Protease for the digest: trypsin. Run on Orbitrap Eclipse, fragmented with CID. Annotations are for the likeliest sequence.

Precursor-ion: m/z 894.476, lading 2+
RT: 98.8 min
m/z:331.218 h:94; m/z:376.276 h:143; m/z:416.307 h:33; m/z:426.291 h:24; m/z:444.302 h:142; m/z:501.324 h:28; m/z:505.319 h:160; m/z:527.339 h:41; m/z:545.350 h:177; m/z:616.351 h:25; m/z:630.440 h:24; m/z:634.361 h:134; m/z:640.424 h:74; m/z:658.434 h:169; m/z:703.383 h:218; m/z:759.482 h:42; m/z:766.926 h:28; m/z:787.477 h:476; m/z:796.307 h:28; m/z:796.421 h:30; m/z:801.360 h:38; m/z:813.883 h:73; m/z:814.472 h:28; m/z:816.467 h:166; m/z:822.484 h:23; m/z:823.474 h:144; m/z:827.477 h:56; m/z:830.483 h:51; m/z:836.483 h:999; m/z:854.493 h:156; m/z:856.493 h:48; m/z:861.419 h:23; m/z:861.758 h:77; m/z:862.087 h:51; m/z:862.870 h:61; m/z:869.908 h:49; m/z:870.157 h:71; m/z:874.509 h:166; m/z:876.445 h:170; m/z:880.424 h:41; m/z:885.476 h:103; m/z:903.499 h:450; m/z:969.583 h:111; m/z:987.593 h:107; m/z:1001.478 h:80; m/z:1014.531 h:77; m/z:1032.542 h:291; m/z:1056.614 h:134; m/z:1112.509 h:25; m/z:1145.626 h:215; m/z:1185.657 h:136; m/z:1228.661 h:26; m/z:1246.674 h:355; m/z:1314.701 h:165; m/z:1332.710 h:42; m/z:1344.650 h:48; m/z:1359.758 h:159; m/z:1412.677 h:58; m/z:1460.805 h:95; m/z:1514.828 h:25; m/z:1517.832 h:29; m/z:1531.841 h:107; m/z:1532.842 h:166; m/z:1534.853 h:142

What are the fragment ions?
- 787.477: b5
- 903.499: y6-98
- 1246.674: y9-98
- 1032.542: y7-98
- 703.383: y4-98
- 1145.626: y8-98
- 545.350: b3
- 658.434: b4
- 816.467: y5-98
- 874.509: b6
- 1314.701: b10-98
- 505.319: y2
- 1359.758: y10-98
- 376.276: y1
- 444.302: b2
- 1185.657: b9-98
- 634.361: y3
- 1056.614: b8-98
- 969.583: b7-18
- 987.593: b7
- 885.476: precursor-18^2
- 331.218: b1
- 1001.478: y6
- 640.424: b4-18
- 1412.677: b10
- 1344.650: y9
- 856.493: b6-18
- 759.482: a5
- 527.339: b3-18
- 801.360: y4
- 416.307: a2
- 616.351: y3-18
- 1112.509: y7-18
- 630.440: a4
- 426.291: b2-18

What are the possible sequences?
[TMT6plex]-TITLESLS[Phospho]EEK[TMT6plex] [confident, 99%]

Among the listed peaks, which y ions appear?
y1, y2, y3, y4, y6 and y9.

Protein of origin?
Uncharacterized protein (PF3D7_1217500, Q8I5N3), residues 2 to 12.

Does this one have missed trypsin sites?
None present.